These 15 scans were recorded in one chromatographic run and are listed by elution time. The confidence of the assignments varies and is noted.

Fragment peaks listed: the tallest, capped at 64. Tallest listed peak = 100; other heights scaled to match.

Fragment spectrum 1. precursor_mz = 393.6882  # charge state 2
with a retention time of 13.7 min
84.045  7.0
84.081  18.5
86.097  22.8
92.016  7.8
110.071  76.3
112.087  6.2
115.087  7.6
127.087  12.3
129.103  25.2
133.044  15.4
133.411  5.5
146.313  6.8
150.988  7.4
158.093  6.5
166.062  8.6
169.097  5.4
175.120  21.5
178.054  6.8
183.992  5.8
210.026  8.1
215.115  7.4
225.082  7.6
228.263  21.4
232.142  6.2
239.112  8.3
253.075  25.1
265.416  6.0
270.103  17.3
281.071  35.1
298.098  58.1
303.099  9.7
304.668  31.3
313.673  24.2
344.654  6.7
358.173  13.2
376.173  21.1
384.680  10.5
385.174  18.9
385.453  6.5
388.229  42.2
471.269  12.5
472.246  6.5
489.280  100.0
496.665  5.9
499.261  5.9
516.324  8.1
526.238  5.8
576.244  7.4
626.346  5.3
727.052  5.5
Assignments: 175.120: y1 +R; 232.142: y2 +G; 388.229: y4 +GV; 489.280: y5 +T; 626.346: y6 +H; 313.673: y6++; 298.098: b2 +C(cam)H; 158.093: y1-NH3; 215.115: y2-NH3; 471.269: y5-H2O; 472.246: y5-NH3; 304.668: y6-H2O++; 133.044: a1; 270.103: a2; 384.680: precursor-H2O++; 385.174: precursor-NH3++; 239.112: int HT; 110.071: imm H; 112.087: imm R-NH3
Top candidate: C(cam)HTGVGR
Confidence: 0.98

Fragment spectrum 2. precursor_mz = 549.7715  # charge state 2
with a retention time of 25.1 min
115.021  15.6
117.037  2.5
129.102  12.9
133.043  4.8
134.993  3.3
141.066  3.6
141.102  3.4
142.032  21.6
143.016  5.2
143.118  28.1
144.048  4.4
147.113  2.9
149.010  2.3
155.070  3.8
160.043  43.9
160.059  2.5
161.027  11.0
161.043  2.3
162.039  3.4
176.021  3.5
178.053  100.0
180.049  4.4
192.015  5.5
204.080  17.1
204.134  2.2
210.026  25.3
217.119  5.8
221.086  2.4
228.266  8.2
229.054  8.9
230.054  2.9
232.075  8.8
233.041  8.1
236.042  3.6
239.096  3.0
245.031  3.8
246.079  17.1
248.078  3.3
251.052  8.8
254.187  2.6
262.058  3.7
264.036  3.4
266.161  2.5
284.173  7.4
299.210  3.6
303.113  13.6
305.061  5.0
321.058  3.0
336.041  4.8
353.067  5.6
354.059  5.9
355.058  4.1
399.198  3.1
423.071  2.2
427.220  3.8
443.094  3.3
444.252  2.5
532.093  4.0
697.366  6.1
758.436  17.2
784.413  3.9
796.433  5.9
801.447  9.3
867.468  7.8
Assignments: 147.113: y1 +K; 284.173: y2 +H; 399.198: y3 +D; 697.366: y6 +NAI; 796.433: y7 +V; 867.468: y8 +A; 232.075: b2 +C(cam)A; 303.113: b3 +A; 129.102: y1-H2O; 266.161: y2-H2O; 133.043: a1; 204.080: a2
Top candidate: C(cam)AAVNAIDHK
Confidence: 0.85

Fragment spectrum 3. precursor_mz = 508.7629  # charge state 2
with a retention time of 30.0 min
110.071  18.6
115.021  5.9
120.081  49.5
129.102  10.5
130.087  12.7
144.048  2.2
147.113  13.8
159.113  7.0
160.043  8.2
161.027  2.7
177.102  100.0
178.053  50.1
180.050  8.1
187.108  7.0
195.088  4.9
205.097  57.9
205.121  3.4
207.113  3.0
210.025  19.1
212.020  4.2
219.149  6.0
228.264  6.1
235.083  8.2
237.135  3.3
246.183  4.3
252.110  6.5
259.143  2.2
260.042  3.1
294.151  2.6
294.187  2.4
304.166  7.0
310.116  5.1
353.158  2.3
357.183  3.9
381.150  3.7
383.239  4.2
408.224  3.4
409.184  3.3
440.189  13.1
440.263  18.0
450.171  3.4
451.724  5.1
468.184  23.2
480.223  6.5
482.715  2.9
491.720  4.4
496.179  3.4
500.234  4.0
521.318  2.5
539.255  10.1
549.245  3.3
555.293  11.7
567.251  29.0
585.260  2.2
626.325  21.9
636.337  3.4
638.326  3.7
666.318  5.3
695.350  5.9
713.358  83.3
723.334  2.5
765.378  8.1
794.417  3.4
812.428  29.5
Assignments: 147.113: y1 +K; 408.224: y3 +NF; 636.337: y5 +VE; 765.378: y6 +E; 129.102: y1-H2O; 130.087: y1-NH3; 110.071: imm H; 120.081: imm F
Top candidate: HIEVENFK selected as M+1
Confidence: 0.70

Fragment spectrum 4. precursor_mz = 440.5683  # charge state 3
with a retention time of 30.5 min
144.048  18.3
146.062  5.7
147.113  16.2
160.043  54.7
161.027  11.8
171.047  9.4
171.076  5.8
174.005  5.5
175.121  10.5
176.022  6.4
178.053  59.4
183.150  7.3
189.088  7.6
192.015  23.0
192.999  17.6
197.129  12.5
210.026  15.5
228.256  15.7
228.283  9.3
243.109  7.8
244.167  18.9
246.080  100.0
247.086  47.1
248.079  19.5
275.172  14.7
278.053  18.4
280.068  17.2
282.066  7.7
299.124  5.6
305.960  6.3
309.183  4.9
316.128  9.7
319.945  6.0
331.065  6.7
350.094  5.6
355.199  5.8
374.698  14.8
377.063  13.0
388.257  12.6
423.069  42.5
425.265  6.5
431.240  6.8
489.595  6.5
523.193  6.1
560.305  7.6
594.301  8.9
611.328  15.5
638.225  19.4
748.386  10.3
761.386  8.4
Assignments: 175.121: y1 +R; 425.265: y3 +HL; 611.328: y5 +AD; 748.386: y6 +H; 374.698: y6++; 431.240: y7++ +I; 594.301: y5-NH3
Top candidate: LQSEIHADHLR selected as M+1
Confidence: 0.75

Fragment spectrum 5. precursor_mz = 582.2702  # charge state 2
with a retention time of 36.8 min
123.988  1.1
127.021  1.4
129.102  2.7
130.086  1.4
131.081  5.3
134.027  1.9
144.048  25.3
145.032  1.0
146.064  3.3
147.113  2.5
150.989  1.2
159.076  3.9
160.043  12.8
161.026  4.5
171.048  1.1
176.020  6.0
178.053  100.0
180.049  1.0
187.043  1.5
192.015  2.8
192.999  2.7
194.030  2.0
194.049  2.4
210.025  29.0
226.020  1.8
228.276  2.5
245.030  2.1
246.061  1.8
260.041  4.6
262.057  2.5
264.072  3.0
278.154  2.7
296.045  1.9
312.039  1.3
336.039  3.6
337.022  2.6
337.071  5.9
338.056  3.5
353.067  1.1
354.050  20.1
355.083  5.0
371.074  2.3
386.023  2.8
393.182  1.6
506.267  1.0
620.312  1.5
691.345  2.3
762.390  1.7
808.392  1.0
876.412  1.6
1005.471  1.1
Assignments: 147.113: y1 +K; 278.154: y2 +M; 393.182: y3 +D; 506.267: y4 +L; 620.312: y5 +N; 691.345: y6 +A; 762.390: y7 +A; 1005.471: y9 +EN; 159.076: b2 +SA; 129.102: y1-H2O; 130.086: y1-NH3; 131.081: a2
Top candidate: SAENAANLDMK
Confidence: 0.90

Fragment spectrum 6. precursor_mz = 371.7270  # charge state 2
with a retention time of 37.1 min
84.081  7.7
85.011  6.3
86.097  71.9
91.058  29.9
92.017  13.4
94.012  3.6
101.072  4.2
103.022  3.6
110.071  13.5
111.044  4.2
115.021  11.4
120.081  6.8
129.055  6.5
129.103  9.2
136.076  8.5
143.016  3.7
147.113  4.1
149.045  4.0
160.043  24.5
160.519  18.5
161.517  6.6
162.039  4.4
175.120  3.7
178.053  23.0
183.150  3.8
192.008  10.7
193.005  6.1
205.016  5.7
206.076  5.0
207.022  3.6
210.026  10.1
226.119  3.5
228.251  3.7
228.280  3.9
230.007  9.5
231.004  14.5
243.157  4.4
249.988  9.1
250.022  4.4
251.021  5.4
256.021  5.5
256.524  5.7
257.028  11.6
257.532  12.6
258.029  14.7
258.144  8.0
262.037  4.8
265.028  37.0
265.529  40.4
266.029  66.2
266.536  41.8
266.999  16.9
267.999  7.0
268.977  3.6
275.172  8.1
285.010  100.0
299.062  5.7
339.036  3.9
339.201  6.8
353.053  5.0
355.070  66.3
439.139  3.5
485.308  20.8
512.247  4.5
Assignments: none made
Top candidate: no confident match

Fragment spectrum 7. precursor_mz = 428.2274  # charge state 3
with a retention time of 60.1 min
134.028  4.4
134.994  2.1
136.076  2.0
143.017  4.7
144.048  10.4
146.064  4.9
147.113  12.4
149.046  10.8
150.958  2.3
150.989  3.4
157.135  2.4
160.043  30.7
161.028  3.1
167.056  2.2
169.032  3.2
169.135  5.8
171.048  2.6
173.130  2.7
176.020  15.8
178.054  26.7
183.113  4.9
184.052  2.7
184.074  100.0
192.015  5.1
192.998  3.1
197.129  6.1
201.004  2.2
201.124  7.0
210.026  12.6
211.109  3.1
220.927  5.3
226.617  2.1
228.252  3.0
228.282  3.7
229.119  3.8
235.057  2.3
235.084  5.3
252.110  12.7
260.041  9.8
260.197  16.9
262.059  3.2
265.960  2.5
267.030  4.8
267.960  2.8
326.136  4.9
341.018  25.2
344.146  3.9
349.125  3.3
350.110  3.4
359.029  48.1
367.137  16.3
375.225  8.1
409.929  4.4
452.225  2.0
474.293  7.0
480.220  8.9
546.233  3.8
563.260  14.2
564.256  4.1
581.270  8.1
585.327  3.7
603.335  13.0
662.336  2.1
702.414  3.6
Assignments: 147.113: y1 +K; 260.197: y2 +L; 375.225: y3 +D; 474.293: y4 +V; 603.335: y5 +E; 252.110: b2 +NH; 367.137: b3 +D; 184.074: b3++; 480.220: b4 +L; 581.270: b5 +T; 585.327: y5-H2O; 235.084: b2-NH3; 349.125: b3-H2O; 350.110: b3-NH3; 563.260: b5-H2O; 452.225: a4; 173.130: int TV-CO; 183.113: int TV-H2O; 201.124: int TV; 229.119: int DL; 326.136: int EVD-H2O; 344.146: int EVD
Top candidate: NHDLTVEVDLK
Confidence: 0.99

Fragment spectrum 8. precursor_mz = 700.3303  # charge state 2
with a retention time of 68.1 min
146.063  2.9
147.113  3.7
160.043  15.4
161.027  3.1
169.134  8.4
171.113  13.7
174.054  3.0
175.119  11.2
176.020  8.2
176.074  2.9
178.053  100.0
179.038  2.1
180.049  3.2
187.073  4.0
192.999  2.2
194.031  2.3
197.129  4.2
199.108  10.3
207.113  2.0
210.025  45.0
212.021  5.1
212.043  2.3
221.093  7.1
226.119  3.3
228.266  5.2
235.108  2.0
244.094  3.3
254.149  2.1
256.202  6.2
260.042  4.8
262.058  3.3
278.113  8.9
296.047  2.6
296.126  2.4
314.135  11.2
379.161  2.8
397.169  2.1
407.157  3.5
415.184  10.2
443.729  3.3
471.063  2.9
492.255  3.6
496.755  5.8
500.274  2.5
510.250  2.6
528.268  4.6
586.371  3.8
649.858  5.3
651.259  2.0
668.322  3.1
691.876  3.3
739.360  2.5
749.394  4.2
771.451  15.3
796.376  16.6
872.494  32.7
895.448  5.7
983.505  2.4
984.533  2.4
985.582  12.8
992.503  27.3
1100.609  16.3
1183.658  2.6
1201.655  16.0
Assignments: 175.119: y1 +R; 668.322: y5; 739.360: y6 +A; 796.376: y7 +G; 895.448: y8 +V; 992.503: y9 +P; 496.755: y9++; 221.093: b2 +YG; 278.113: b3 +G; 407.157: b4 +E; 379.161: a4
Top candidate: YGGEPVGAFMQSR selected as M+1
Confidence: 0.99

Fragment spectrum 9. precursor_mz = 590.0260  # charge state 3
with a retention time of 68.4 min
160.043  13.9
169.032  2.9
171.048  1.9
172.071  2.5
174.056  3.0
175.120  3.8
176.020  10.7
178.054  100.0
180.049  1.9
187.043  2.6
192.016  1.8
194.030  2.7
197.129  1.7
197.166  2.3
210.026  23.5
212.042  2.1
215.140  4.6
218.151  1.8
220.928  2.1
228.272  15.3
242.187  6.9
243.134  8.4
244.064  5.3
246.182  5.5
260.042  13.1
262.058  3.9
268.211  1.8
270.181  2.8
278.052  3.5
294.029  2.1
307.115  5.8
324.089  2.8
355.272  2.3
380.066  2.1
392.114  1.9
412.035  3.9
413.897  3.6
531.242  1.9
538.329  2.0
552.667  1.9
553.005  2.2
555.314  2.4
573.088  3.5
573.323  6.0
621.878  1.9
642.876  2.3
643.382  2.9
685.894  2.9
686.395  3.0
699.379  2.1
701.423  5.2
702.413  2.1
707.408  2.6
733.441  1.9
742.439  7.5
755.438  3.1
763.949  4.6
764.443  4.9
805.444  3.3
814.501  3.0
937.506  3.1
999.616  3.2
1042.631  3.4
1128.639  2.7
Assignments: 246.182: y2 +VK; 573.323: y5 +PTE; 701.423: y6 +K; 1042.631: y9 +GK(cam)V; 642.876: y11++ +LE; 707.408: y12++ +E; 763.949: y13++ +L; 242.187: b2 +LK; 355.272: b3 +L; 555.314: y5-H2O; 755.438: y13-NH3++; 643.382: y11++ isotope
Top candidate: LKLELEGK(cam)VKPTEVK
Confidence: 0.30

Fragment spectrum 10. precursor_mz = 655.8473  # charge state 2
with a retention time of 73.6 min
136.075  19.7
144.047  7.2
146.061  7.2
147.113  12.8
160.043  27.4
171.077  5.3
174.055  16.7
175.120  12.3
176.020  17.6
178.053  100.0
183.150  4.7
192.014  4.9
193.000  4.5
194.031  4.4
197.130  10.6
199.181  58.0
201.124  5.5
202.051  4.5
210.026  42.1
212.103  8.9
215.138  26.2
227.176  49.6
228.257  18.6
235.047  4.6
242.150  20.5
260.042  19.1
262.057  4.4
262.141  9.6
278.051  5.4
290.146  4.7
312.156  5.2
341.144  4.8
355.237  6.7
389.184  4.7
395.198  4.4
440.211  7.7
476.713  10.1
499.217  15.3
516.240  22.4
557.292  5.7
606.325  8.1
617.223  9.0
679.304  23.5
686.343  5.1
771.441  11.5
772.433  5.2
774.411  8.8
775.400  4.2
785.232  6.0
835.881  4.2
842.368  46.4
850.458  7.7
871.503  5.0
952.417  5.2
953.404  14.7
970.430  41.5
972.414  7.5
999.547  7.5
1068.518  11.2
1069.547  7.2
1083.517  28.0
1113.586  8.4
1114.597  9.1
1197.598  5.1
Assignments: 290.146: y2 +RD; 516.240: y4 +PE; 679.304: y5 +Y; 842.368: y6 +Y; 970.430: y7 +Q; 1083.517: y8 +I; 227.176: b2 +IL; 499.217: y4-NH3; 952.417: y7-H2O; 953.404: y7-NH3; 476.713: y7-H2O++; 199.181: a2; 355.237: int LIQ; 136.075: imm Y
Top candidate: ILIQYYPERD selected as M+1
Confidence: 0.99

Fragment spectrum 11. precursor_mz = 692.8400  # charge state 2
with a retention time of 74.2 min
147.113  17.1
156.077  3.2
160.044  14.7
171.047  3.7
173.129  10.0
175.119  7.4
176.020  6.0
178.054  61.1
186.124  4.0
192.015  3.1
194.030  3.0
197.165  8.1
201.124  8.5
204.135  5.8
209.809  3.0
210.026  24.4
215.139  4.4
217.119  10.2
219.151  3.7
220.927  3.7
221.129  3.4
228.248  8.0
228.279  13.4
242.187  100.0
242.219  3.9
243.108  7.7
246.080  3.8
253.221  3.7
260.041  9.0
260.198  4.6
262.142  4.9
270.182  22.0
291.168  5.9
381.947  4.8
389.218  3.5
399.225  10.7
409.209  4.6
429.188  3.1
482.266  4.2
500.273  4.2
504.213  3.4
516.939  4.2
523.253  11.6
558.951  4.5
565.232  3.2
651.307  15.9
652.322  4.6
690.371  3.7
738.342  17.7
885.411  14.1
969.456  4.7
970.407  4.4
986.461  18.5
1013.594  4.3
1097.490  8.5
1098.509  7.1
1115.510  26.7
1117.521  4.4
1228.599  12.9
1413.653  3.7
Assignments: 147.113: y1 +K; 262.142: y2 +D; 409.209: y3 +F; 523.253: y4 +N; 651.307: y6 +GA; 738.342: y7 +S; 885.411: y8 +F; 986.461: y9 +T; 1115.510: y10 +E; 1228.599: y11 +L; 270.182: b2 +(cam)-VL; 399.225: b3 +E; 500.273: b4 +T; 1097.490: y10-H2O; 482.266: b4-H2O; 242.187: a2; 243.108: int GAN
Top candidate: (cam)-VLETFSGANFDK
Confidence: 0.85

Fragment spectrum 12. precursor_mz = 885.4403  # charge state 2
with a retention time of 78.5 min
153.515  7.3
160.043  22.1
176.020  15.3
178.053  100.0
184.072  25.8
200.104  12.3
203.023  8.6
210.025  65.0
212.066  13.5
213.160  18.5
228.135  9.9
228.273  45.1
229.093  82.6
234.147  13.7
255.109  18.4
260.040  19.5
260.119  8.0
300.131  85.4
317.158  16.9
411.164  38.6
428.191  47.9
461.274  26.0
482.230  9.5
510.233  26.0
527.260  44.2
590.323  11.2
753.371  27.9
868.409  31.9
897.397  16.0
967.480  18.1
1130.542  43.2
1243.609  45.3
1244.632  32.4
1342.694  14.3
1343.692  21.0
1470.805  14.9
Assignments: 234.147: y2 +SK; 461.274: y4 +NI; 590.323: y5 +E; 753.371: y6 +Y; 868.409: y7 +D; 967.480: y8 +V; 1130.542: y9 +Y; 1243.609: y10 +I; 1342.694: y11 +V; 229.093: b2 +(cam)-GN; 300.131: b3 +A; 428.191: b4 +Q; 527.260: b5 +V; 212.066: b2-NH3; 411.164: b4-NH3; 510.233: b5-NH3; 200.104: int AQ; 213.160: int VI; 228.135: int QV; 1343.692: y11 isotope
Top candidate: (cam)-GNAQVIYVDYENISK
Confidence: 0.45

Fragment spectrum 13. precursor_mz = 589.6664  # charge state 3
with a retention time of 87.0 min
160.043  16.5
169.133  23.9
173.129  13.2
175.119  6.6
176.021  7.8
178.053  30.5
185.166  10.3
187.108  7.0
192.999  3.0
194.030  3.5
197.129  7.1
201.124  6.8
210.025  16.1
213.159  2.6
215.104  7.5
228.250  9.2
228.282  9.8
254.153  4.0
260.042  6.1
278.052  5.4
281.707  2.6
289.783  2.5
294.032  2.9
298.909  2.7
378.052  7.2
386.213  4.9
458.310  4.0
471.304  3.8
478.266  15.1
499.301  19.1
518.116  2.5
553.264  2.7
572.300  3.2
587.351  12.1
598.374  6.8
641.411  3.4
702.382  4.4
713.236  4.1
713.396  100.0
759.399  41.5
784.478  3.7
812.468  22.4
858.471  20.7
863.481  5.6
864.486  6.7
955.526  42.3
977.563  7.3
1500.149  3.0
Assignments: 175.119: y1 +R; 458.310: y4 +LLG; 587.351: y5 +Q(deam); 702.382: y6 +D; 759.399: y7 +G; 858.471: y8 +V; 955.526: y9 +P; 478.266: y9++; 386.213: b4; 499.301: b5 +I; 598.374: b6 +V; 713.396: b7 +D; 812.468: b8 +V; 471.304: a5; 169.133: int VP-CO; 185.166: int IV-CO; 187.108: int VD-CO; 197.129: int VP; 213.159: int IV; 215.104: int VD; 254.153: int PVG
Top candidate: RTGAIVDVPVGDQ(deam)LLGR
Confidence: 0.99

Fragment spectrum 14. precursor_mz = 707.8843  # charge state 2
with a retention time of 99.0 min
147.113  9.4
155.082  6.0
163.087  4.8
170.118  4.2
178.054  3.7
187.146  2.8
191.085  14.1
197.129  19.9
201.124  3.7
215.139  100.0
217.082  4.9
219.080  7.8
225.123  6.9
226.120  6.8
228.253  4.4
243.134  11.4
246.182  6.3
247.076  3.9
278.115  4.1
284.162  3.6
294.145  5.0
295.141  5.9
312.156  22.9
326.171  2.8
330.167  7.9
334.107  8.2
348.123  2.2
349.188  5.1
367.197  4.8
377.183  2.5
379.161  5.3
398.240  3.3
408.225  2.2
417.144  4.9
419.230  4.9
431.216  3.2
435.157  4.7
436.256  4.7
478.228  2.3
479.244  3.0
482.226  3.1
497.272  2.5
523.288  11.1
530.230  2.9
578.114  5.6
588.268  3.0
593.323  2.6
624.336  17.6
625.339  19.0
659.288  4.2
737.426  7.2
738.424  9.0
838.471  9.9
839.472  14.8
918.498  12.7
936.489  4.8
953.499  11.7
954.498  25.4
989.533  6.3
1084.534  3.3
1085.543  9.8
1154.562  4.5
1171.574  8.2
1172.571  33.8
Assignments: 147.113: y1 +K; 593.323: y5; 918.498: y8 +PLD; 989.533: y9 +A; 155.082: b2 +PG; 226.120: b3 +A; 497.272: b6 +SLA; 1084.534: b11; 295.141: b4-H2O; 408.225: b5-H2O
Top candidate: PGASLAPLDFDALK
Confidence: 0.90

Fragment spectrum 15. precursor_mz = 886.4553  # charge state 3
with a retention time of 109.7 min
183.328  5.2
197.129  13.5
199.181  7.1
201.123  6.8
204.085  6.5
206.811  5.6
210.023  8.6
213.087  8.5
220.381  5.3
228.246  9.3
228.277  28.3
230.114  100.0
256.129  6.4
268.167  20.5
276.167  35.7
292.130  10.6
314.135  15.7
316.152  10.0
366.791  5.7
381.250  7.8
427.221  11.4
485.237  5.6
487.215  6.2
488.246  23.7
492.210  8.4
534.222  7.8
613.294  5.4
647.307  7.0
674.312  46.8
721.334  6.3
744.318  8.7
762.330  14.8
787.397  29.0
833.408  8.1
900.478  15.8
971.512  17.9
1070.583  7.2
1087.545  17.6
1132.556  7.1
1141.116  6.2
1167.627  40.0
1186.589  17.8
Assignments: 276.167: y2 +TR; 488.246: y4 +PD; 674.312: y6 +GE; 787.397: y7 +I; 900.478: y8 +I; 971.512: y9 +A; 1070.583: y10 +V; 1167.627: y11 +P; 492.210: b4; 833.408: b7 +LDI; 268.167: int PVA; 314.135: int EPS; 381.250: int LPVA; 427.221: int PSEL
Top candidate: AEYQLDITEPSELPVAIIGEPDTR selected as M+1
Confidence: 0.90

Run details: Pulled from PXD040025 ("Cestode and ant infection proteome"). The specimen is from Temnothorax nylanderi. Digestion was done with trypsin. Measured on Q Exactive HF (HCD).